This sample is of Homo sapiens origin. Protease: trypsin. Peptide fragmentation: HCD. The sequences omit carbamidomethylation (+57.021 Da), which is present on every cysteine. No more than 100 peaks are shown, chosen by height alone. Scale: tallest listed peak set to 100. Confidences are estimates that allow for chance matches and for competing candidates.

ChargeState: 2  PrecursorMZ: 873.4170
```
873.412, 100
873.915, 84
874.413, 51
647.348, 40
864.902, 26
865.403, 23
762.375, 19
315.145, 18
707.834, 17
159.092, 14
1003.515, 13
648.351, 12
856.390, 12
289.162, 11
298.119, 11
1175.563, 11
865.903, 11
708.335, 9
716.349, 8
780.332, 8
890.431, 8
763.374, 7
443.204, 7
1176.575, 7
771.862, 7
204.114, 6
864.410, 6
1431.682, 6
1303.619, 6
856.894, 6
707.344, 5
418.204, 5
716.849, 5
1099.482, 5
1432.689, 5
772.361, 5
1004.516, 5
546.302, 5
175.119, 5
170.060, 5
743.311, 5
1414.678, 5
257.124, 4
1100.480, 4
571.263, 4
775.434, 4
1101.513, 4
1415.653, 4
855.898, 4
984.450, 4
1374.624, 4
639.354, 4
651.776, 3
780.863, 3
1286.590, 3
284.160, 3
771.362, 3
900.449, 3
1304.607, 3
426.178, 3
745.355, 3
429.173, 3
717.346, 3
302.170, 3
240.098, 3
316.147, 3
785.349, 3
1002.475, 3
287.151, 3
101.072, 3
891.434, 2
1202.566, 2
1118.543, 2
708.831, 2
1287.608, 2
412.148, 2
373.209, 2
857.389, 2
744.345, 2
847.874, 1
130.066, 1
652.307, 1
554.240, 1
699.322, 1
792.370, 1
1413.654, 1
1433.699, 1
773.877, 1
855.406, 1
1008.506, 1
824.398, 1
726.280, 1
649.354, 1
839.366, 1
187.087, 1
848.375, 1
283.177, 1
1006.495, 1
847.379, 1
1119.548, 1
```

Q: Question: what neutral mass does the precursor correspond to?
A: The m/z less the proton mass (1.00728), all multiplied by 2, is 1744.819 Da.

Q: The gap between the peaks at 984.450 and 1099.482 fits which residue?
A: The gap amounts to 115.032; the matching residue is aspartate (D) at residue mass 115.027.

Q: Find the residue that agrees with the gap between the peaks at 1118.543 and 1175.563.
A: The spacing of 57.020 matches glycine (G), whose residue mass is 57.021.

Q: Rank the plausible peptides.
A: WQQQGDLQDTKENR 99%

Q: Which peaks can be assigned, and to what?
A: [(101.072, "Imm-Q"), (159.092, "Imm-W"), (175.119, "y1"), (257.124, "QQ internal"), (287.151, "a2"), (289.162, "y2"), (298.119, "b2-NH3"), (315.145, "b2"), (316.147, "b2 isotope"), (418.204, "y3"), (426.178, "b3-NH3"), (429.173, "QQGD internal"), (443.204, "b3"), (546.302, "y4"), (554.240, "b4-NH3"), (571.263, "b4"), (647.348, "y5"), (648.351, "y5 isotope"), (649.354, "y5 2nd isotope"), (707.344, "y12-H2O++"), (707.834, "y12-NH3++"), (708.335, "y12-NH3++ isotope"), (708.831, "y12-NH3++ 2nd isotope"), (716.349, "y12++"), (716.849, "y12++ isotope"), (717.346, "y12++ 2nd isotope"), (726.280, "b6-NH3"), (743.311, "b6"), (745.355, "y6-NH3"), (762.375, "y6"), (763.374, "y6 isotope"), (771.362, "y13-H2O++"), (771.862, "y13-NH3++"), (772.361, "y13-NH3++ isotope"), (839.366, "b7-NH3"), (856.390, "b7"), (857.389, "b7 isotope"), (864.410, "p-H2O++"), (864.902, "p-NH3++"), (865.403, "p-NH3++ isotope"), (865.903, "p-NH3++ 2nd isotope"), (873.412, "p++"), (873.915, "p++ isotope"), (874.413, "p++ 2nd isotope"), (890.431, "y7"), (891.434, "y7 isotope"), (984.450, "b8"), (1003.515, "y8"), (1004.516, "y8 isotope"), (1099.482, "b9"), (1100.480, "b9 isotope"), (1101.513, "y9-NH3"), (1118.543, "y9"), (1119.548, "y9 isotope"), (1175.563, "y10"), (1176.575, "y10 isotope"), (1286.590, "y11-NH3"), (1303.619, "y11"), (1431.682, "y12"), (1432.689, "y12 isotope"), (1433.699, "y12 2nd isotope")]